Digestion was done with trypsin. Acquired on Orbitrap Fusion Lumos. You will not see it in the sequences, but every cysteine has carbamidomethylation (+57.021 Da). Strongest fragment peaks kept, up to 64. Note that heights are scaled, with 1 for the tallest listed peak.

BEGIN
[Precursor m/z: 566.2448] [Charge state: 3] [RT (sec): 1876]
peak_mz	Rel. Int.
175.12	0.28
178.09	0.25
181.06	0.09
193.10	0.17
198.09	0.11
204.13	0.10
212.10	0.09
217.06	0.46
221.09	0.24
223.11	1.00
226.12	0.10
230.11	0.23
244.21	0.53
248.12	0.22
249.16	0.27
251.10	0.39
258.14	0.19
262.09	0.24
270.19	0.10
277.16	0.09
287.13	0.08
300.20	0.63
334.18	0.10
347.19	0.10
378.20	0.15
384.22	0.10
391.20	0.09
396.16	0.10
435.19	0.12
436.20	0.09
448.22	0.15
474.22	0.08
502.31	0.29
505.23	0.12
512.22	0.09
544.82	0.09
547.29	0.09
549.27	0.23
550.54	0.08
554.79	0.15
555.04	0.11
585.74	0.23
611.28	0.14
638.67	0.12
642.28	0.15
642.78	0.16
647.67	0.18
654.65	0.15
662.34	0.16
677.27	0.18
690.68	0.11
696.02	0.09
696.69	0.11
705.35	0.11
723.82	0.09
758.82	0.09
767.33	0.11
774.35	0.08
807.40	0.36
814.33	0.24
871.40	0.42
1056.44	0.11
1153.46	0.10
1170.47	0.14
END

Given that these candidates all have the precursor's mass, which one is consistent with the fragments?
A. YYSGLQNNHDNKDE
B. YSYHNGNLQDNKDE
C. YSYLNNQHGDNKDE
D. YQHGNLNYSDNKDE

C, that is, YSYLNNQHGDNKDE. b and y ions matched in the spectrum: 3 for A, 5 for B, 10 for C and 2 for D.

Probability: 99%
Identified fragments:
223.11  a2+
251.10  b2+
814.33  y7+
585.74  y10++
677.27  y6+
642.78  y11++ iso1
642.28  y11++
1170.47  y10+
505.23  y4+
1056.44  y9+
767.33  y13++
396.16  b3-H2O+
1153.46  y10-NH3+
723.82  y12++
758.82  y13-NH3++